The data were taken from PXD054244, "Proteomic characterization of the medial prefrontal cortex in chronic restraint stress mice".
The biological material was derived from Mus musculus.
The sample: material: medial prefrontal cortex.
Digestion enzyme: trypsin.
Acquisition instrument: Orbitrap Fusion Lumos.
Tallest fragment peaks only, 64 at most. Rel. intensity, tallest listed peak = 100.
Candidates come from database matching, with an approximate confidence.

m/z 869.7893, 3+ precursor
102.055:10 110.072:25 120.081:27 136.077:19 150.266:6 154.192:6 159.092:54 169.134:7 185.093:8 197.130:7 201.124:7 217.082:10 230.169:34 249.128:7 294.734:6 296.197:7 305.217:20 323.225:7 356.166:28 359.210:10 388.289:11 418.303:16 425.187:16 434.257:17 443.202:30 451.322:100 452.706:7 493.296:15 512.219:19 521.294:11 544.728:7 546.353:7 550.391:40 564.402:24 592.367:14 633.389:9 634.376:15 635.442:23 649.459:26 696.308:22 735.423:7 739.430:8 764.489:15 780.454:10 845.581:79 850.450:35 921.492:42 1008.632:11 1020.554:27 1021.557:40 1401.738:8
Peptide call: [TMTpro]-ESITDAVWGSESNYEAIK[TMTpro] 99%
Modified residues: a TMTpro tag on the N-terminus and a TMTpro tag on K18 | Molecular formula: C103[13C]14H181N23[15N]4O39 | Calculated monoisotopic mass: 2606.3361 Da | Error: +3.8 ppm | Matched intensity: 45% | Backbone bonds with an ion: 12 of 17 | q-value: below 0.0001 | Taxon: Mus musculus | Observed mass: 2606.346 Da
Fragment matches:
102.055 10 immonium E
110.072 25 ?
120.081 27 ?
136.077 19 immonium Y
150.266 6 ?
154.192 6 ?
159.092 54 immonium W
169.134 7 ?
185.093 8 ?
197.130 7 ?
201.124 7 int. SI
217.082 10 int. TD
230.169 34 ?
249.128 7 ?
294.734 6 ?
296.197 7 ?
305.217 20 intact tag
323.225 7 ?
356.166 28 ?
359.210 10 ?
388.289 11 ?
418.303 16 ?
425.187 16 ?
434.257 17 b1
443.202 30 ?
451.322 100 y1
452.706 7 ?
493.296 15 a2
512.219 19 ?
521.294 11 b2
544.728 7 ?
546.353 7 ?
550.391 40 ?
564.402 24 y2
592.367 14 ?
633.389 9 ?
634.376 15 b3
635.442 23 y3
649.459 26 ?
696.308 22 ?
735.423 7 b4
739.430 8 ?
764.489 15 y4
780.454 10 ?
845.581 79 ?
850.450 35 b5
921.492 42 b6
1008.632 11 ?
1020.554 27 b7
1021.557 40 ?
1401.738 8 y10